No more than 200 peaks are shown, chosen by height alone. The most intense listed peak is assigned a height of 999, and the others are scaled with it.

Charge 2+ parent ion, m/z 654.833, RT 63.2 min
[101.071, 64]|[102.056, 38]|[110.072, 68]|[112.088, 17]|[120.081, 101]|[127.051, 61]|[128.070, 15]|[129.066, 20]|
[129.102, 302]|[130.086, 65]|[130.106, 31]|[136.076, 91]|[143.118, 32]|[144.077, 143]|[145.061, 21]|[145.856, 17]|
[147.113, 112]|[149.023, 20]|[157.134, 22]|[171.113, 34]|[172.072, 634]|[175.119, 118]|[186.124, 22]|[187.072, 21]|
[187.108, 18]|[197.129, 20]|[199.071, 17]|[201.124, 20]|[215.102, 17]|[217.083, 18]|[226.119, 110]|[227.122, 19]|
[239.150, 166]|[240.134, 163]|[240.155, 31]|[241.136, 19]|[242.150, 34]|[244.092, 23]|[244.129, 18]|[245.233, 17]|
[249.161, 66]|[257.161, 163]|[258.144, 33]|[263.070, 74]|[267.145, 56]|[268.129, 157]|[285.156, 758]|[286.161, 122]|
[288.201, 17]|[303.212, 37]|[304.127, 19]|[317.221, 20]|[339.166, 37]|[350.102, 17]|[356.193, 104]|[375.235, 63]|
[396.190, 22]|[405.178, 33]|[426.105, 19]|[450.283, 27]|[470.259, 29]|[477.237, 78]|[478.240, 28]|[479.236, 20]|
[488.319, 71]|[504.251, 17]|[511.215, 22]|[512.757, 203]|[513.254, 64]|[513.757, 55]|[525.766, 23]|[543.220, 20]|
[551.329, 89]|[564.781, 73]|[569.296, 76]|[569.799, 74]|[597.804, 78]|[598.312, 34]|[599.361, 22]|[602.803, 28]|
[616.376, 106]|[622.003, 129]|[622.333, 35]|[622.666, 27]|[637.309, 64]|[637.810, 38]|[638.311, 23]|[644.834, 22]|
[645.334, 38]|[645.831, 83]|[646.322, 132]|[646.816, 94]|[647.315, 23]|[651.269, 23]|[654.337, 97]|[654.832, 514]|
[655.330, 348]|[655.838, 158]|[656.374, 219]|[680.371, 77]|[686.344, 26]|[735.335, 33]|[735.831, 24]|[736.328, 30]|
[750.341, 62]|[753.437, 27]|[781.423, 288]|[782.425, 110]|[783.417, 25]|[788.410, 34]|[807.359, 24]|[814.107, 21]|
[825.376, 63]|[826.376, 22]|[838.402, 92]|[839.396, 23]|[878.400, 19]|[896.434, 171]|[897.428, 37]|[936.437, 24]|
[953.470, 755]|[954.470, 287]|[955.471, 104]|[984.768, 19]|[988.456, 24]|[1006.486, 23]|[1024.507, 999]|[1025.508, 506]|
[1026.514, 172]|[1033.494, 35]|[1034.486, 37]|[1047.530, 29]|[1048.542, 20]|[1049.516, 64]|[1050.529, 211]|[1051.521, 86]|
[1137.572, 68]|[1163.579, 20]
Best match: NGLAGDTETFRK [confident]
PTMs: none; Molecular formula: C55H89N17O20; Theoretical neutral mass: 1307.6470 Da; Share of listed intensity explained: 68%; Protein's organism: Homo sapiens; Order taken from the database: none
Interpreted peaks:
y9	1024.507
b3	285.156
y8	953.470
b2	172.072
prec^2	654.832
y9 iso1	1025.508
prec^2 iso1	655.330
y1-H2O	129.102
y6	781.423
y8 iso1	954.470
y9^2	512.757
y9 iso2	1026.514
y7	896.434
a3	257.161
b3-NH3	268.129
a2	144.077
prec-NH3^2	646.322
b3 iso1	286.161
y1	147.113
y6 iso1	782.425
y8 iso2	955.471
b4	356.193
imm F	120.081
y4	551.329
prec-H2O^2	645.831
y11^2	597.804
y8^2	477.237
y5	680.371
y10^2	569.296
y10^2 iso1	569.799
y1-NH3	130.086
AG-CO internal	101.071
y9^2 iso1	513.254
b3-H2O	267.145
y9^2 iso2	513.757
imm E	102.056
b4-NH3	339.166
y2	303.212
y11^2 iso1	598.312
GLA internal	242.150
GL internal	171.113
GL-CO internal	143.118
y1-H2O iso1	130.106
y3	450.283
y8-NH3	936.437
AGD internal	244.092
y9-H2O	1006.486
b5-NH3	396.190
b6-NH3	511.215
AG internal	129.066
DT internal	217.083
y9-NH3^2	504.251
DT-H2O internal	199.071
imm R-NH3	112.088

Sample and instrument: organism=Homo sapiens. The sample: material: cell line; strain: IOSE7675. The digesting enzyme was trypsin. The experiment used HCD for fragmentation.